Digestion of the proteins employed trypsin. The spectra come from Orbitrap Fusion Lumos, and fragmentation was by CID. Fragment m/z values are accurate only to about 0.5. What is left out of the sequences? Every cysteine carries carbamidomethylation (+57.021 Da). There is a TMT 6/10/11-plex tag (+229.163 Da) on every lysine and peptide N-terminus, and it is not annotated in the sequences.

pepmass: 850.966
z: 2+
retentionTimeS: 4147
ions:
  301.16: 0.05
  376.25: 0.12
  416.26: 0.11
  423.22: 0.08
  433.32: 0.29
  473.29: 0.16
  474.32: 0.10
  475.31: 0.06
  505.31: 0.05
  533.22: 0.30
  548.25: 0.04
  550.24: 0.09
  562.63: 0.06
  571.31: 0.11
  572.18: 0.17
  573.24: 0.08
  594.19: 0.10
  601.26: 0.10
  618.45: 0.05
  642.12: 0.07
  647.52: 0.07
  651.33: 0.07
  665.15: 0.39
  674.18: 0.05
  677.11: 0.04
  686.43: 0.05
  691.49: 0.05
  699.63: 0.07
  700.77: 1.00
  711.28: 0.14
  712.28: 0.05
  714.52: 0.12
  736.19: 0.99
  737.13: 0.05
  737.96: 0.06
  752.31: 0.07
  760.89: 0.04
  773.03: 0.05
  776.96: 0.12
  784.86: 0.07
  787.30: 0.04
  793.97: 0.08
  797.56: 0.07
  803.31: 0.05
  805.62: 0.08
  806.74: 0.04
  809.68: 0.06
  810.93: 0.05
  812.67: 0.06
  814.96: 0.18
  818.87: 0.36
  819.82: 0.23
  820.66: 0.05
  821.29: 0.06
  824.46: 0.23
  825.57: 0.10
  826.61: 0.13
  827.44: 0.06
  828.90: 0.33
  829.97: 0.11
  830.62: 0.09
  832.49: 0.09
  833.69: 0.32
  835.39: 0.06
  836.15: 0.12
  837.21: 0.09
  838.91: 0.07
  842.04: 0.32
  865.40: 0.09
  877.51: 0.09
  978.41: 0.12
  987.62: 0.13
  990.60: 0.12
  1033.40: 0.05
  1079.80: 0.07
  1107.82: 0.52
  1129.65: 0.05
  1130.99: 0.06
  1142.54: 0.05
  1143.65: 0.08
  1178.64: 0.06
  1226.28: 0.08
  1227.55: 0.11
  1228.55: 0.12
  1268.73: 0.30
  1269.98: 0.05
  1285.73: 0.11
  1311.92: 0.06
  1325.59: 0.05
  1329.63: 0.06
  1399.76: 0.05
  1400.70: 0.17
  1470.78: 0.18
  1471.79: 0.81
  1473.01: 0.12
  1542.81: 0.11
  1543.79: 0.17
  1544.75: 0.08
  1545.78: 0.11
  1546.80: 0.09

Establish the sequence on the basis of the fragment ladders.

At charge 2+, a precursor m/z of 850.966 gives a neutral mass of 1699.917 Da.

The y series goes from the C-terminus, and its starting value is water plus a proton (19.018):
y1 376.25: +357.23 = K(+229.16)
y2 433.32: +57.07 = G
y3 548.25: +114.93 = D
y4 711.28: +163.03 = Y
y5 824.46: +113.18 = L/I
y6 987.62: +163.16 = Y
y8 1228.55: +240.93 = a gap that may be L/I + Q (this step gives no order)
y9 1285.73: +57.18 = G
y10 1400.70: +114.97 = D
Difference between MH+ and the last y ion: 300.22 = A with the terminal +229.16

Beginning at a proton (1.007), read the b ions from the N-terminus:
b1 301.16: +300.15 = A with the terminal +229.16
b2 416.26: +115.10 = D
b3 473.29: +57.03 = G
b4 601.26: +127.97 = Q
b5 714.52: +113.26 = L/I
b6 877.51: +162.99 = Y
b7 990.60: +113.09 = L/I
b9 1268.73: +278.13 = a gap that may be D + Y, or F + M, or M + M(+15.99) (this step gives no order)
b10 1325.59: +56.86 = G
Going from the last b ion to the whole peptide (MH+ minus water): 357.32 = K(+229.16)

So the match is ADGQIYIYDGK, and its mass works out to 1699.919 Da. The ladders do not distinguish L from I.

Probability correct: 0.99
Explained peaks:
376.25	y1
433.32	y2
548.25	y3
711.28	y4
824.46	y5
987.62	y6
1228.55	y8
1285.73	y9
1400.70	y10
700.77	y10 2+
301.16	b1
416.26	b2
473.29	b3
601.26	b4
714.52	b5
877.51	b6
990.60	b7
1268.73	b9
1325.59	b10
686.43	a5
842.04	precursor-H2O 2+
712.28	y4 isotope
825.57	y5 isotope